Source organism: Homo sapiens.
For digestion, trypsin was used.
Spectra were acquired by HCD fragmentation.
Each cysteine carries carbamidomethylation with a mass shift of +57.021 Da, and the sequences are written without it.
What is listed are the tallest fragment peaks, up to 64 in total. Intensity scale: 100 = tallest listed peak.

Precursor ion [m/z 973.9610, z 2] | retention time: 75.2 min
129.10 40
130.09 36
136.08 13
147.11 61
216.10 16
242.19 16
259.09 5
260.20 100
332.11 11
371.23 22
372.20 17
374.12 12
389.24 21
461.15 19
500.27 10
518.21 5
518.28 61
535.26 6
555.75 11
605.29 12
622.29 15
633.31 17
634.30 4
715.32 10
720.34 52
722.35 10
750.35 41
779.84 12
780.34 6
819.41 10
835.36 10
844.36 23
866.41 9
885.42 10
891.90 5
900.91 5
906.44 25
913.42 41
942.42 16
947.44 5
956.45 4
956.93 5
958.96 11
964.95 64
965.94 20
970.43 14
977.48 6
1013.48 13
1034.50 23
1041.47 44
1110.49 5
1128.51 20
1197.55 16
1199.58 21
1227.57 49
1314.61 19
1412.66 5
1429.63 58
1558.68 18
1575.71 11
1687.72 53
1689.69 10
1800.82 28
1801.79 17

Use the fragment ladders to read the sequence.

The neutral mass of the precursor (m/z 973.9610, 2+) is 1945.907 Da.

Reading from the C-terminal end, the y series starts at water plus a proton (19.018):
y1 147.11: +128.09 = K
y2 260.20: +113.09 = L/I
y3 389.24: +129.04 = E
y4 518.28: +129.04 = E
y5 633.31: +115.03 = D
y6 720.34: +87.03 = S
y7 819.41: +99.07 = V
y8 906.44: +87.03 = S
y9 977.48: +71.04 = A
y10 1034.50: +57.02 = G
y11 1197.55: +163.05 = Y
y? 1412.66: +215.11 = tentatively K + S, or N + T, or Q + S, order unknown
y? 1575.71: +163.05 = Y
MH+ exceeds the last y ion by 371.20, corresponding to a gap (residues unknown)

We read the b series from the N-terminus, starting from a proton (1.007):
b2 216.10: +215.09 = tentatively N + T, or Q + S, order unknown
b3 372.20: +156.10 = R
b4 535.26: +163.06 = Y
b5 622.29: +87.03 = S
b? 750.35: +128.06 = tentatively Q, or A + G, order unknown
b? 913.42: +163.07 = Y
b? 970.43: +57.01 = G
b? 1041.47: +71.04 = A
b? 1128.51: +87.04 = S
b? 1227.57: +99.06 = V
b? 1314.61: +87.04 = S
b? 1429.63: +115.02 = D
b? 1558.68: +129.05 = E
b? 1687.72: +129.04 = E
b? 1800.82: +113.10 = L/I
From: last b ion; to: whole peptide (MH+ - H2O); difference: 128.08 = K

That gives [215.09]RYS[128.06]YGASVSDEELK; these steps do not settle the rest. Leu and Ile weigh the same, so both are written L.

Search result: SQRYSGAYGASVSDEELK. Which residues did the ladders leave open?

SQ weighs 215.091, for the gap of 215.09.
GA weighs 128.059, for the gap of 128.06.
The whole peptide comes to 1945.902 Da, against 1945.907 measured.

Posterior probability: 99%
Fragment assignments: 129.10 y1-H2O; 130.09 y1-NH3; 136.08 imm. Y; 147.11 y1; 216.10 b2; 242.19 y2-H2O; 259.09 EE internal; 260.20 y2; 332.11 SDE internal; 371.23 y3-H2O; 372.20 b3; 374.12 DEE internal; 389.24 y3; 461.15 SDEE internal; 500.27 y4-H2O; 518.28 y4; 535.26 b4; 555.75 b11-H2O²⁺; 605.29 b12-H2O²⁺; 622.29 b5; 633.31 y5; 715.32 b14²⁺; 720.34 y6; 722.35 a7; 750.35 b7; 779.84 b15²⁺; 819.41 y7; 835.36 b16-H2O²⁺; 844.36 b16²⁺; 866.41 y16²⁺; 885.42 a8; 891.90 b17-H2O²⁺; 900.91 b17²⁺; 906.44 y8; 913.42 b8; 964.95 parent-H2O²⁺; 970.43 b9; 977.48 y9; 1013.48 a10; 1034.50 y10; 1041.47 b10; 1110.49 b11-H2O; 1128.51 b11; 1197.55 y11; 1199.58 a12; 1227.57 b12; 1314.61 b13; 1412.66 y14; 1429.63 b14; 1558.68 b15; 1575.71 y15; 1687.72 b16; 1800.82 b17